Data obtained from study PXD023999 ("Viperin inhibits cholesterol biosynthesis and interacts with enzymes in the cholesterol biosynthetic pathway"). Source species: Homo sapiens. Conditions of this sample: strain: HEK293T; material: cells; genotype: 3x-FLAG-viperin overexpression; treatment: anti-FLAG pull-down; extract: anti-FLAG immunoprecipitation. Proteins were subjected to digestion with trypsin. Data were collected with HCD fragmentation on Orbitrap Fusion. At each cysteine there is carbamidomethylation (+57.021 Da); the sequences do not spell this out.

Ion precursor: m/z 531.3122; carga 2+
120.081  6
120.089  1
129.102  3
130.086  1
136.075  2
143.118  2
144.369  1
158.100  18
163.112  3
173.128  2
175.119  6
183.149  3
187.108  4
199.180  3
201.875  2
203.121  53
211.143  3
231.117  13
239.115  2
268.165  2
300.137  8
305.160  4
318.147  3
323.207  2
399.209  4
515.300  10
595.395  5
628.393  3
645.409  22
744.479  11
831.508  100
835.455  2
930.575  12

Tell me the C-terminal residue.
R, arginine.

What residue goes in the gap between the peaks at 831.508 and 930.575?
Observed 99.067, residue mass 99.068, matched to valine (V).

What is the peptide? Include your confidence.
MVSVLPIFR
Confidence: 0.99

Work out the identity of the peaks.
831.508: y7
203.121: a2
645.409: y5
231.117: b2
930.575: y8
744.479: y6
515.300: y4-NH3
300.137: b3-H2O
120.081: imm. F
175.119: y1
305.160: y2-NH3
187.108: internal VS
399.209: b4-H2O
211.143: internal LP
318.147: b3
183.149: internal LP-CO
323.207: y5 2+

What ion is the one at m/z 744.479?
What appears at m/z 744.479 is y6, namely the last 6 residues (VLPIFR), charge 1+.

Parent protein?
NHL repeat-containing protein 2 (NHLRC2, Q8NBF2), residues 565 to 573.

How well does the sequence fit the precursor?
The theoretical m/z is 531.3124, which gives an error of -0.4 ppm.

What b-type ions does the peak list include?
b2 and b3.